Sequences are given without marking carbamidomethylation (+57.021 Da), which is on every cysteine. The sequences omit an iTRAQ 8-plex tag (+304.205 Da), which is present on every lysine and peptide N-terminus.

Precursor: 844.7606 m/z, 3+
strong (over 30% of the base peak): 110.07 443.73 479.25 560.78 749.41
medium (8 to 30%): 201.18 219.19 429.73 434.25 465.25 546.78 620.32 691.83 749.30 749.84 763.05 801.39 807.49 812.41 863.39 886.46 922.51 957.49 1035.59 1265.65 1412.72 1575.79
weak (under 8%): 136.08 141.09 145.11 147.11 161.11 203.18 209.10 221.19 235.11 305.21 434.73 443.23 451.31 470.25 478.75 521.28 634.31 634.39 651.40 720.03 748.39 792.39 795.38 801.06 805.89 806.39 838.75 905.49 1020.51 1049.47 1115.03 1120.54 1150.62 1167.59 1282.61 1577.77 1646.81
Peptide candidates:
1. ESLDHAYFDDLDKENI (very strong, 99%)
Theoretical neutral mass: 2531.2641 Da | Precursor mass error: -1.6 ppm | Backbone bonds with an ion: 11 of 15 | Protein: Cyclin-dependent kinase 2 homolog (CDKA2, B7GDW6) | Protein positions: 283-298 | Measured neutral mass: 2531.260 Da
Fragment matches:
- 443.73: b5^2
- 479.25: b6^2
- 749.41: b4
- 110.07: imm. H
- 560.78: b7^2
- 691.83: b9^2
- 1412.72: y9
- 807.49: y4
- 1265.65: y8
- 922.51: y5
- 886.46: b5
- 1575.79: y10
- 863.39: b12^2
- 434.25: b1
- 957.49: b6
- 1035.59: y6
- 1150.62: y7
- 305.21: intact tag
- 136.08: imm. Y
- 434.73: b5-18^2
- 634.31: b8^2
- 521.28: b2
- 838.75: precursor-18^3
- 806.39: b11^2 13C
- 470.25: b6-18^2
- 905.49: y5-17
- 1120.54: b7
- 209.10: HA internal
- 805.89: b11^2
- 1646.81: y11
- 235.11: AY internal

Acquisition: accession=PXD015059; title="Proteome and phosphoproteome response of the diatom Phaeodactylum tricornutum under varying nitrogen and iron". Sample source (organism): Phaeodactylum tricornutum. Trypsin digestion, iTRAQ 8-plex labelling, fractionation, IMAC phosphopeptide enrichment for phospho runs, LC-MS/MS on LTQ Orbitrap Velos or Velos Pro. Experimental condition: material: cells. Proteolysis: trypsin. Measurements were performed with LTQ Orbitrap Velos as the instrument.